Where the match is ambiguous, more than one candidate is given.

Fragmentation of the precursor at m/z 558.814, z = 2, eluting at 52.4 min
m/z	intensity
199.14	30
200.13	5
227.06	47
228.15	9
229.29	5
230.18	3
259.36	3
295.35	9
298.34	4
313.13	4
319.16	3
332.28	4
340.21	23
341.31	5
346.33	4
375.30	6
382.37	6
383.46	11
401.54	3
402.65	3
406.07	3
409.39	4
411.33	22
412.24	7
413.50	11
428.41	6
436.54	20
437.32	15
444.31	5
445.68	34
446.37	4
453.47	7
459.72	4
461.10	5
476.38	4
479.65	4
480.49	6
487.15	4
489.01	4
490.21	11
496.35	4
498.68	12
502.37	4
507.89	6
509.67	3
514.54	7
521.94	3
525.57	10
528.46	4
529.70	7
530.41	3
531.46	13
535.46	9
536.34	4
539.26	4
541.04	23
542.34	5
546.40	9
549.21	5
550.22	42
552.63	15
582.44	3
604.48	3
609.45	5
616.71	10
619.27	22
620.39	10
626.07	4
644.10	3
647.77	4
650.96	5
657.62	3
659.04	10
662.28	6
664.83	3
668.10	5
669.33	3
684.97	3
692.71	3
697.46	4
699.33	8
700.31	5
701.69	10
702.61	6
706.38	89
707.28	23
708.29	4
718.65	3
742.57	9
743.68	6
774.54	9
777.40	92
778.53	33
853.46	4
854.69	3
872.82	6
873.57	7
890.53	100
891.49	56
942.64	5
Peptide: LLLASEDSLR [secure, 99%]
Mods: none
Chemical formula: C48H85N13O17
Theoretical neutral mass: 1115.6186 Da
Intensity explained: 59%
Cleavages seen: 7 of 9
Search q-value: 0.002
Protein's organism: Homo sapiens
Measured neutral mass: 1115.613 Da
Cleavage: one end was not made by the enzyme
Fragment ions: 890.53 (y8+); 777.40 (y7+); 706.38 (y6+); 891.49 (y8+ iso1); 227.06 (b2+); 550.22 (p-H2O++); 445.68 (y8++); 778.53 (y7+ iso1); 199.14 (a2+); 340.21 (b3+); 707.28 (y6+ iso1); 619.27 (y5+); 411.33 (b4+); 490.21 (y4+); 383.46 (a4+); 620.39 (y5+ iso1); 742.57 (b7+); 412.24 (b4+ iso1); 375.30 (y3+); 609.45 (b6-H2O+); 942.64 (b9+)

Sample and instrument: The sample was prepared from Homo sapiens. Digestion enzyme: trypsin. The fragmentation method was CID, and the measurements were made on LTQ Orbitrap Velos. MS2 resolution: low (0.5 m/z tolerance).